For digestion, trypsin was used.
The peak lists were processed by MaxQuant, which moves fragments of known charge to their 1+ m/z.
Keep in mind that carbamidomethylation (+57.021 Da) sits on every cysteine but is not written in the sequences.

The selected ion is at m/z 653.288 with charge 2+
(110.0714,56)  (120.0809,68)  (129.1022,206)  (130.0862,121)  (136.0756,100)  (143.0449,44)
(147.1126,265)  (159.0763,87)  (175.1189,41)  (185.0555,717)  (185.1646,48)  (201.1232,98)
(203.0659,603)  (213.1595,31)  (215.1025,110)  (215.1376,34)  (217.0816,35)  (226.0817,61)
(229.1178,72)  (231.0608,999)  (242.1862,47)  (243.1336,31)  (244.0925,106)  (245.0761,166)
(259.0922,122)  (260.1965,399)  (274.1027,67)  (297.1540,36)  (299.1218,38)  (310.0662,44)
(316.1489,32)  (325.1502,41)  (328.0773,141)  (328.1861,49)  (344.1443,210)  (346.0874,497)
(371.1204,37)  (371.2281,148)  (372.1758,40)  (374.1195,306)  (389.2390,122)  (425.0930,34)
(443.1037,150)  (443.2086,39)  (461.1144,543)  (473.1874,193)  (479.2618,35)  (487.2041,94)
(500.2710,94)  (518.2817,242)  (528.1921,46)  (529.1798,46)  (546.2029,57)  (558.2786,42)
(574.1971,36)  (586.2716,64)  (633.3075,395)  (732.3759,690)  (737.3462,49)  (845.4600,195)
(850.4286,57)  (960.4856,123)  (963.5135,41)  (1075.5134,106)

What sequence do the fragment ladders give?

The precursor has m/z 653.288 and charge 2+, which gives a neutral mass of 1304.561 Da.

The y series goes from the C-terminus, and its starting value is water plus a proton (19.018):
y1 147.1126: +128.0948 = K
y2 260.1965: +113.0839 = L/I
y3 389.2390: +129.0425 = E
y4 518.2817: +129.0427 = E
y5 633.3075: +115.0258 = D
y6 732.3759: +99.0684 = V
y7 845.4600: +113.0841 = L/I
y8 960.4856: +115.0256 = D
y9 1075.5134: +115.0278 = D
The whole peptide (MH+) lies 230.06 above the last y ion, matching tentatively D + D

The b ladder begins at 1.007 (a proton) and is read from the N-terminus:
b2 231.0608: +230.0535 = tentatively D + D
b3 346.0874: +115.0266 = D
b4 461.1144: +115.0270 = D
b5 574.1971: +113.0827 = L/I

That gives <230.0535>DDLVDEELK; these steps do not settle the rest. Leu and Ile weigh the same, so both are written L.

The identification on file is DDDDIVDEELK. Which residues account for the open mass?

230.0535 = DD (calculated 230.054)
The whole peptide comes to 1304.562 Da, against 1304.561 measured.

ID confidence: very strong
Fragment ions: y1+ at 147.1126, y2+ at 260.1965, y3+ at 389.2390, y4+ at 518.2817, y5+ at 633.3075, y6+ at 732.3759, y7+ at 845.4600, y8+ at 960.4856, y9+ at 1075.5134, b2+ at 231.0608, b3+ at 346.0874, b4+ at 461.1144, b5+ at 574.1971, y1-H2O+ at 129.1022, y1-NH3+ at 130.0862, y2-H2O+ at 242.1862, y3-H2O+ at 371.2281, y4-H2O+ at 500.2710, b3-H2O+ at 328.0773, b4-H2O+ at 443.1037, a2+ at 203.0659, a5+ at 546.2029, int(IV-CO) at 185.1646, int(DI-CO) at 201.1232, int(IV) at 213.1595, int(VD) at 215.1025, int(EL-CO) at 215.1376, int(DE-CO) at 217.0816, int(DI) at 229.1178, int(EL) at 243.1336, int(DE) at 245.0761, int(EE) at 259.0922, int(DIV) at 328.1861, int(DDI) at 344.1443, int(EEL) at 372.1758, int(DEE) at 374.1195, int(VDEE) at 473.1874, int(DEEL) at 487.2041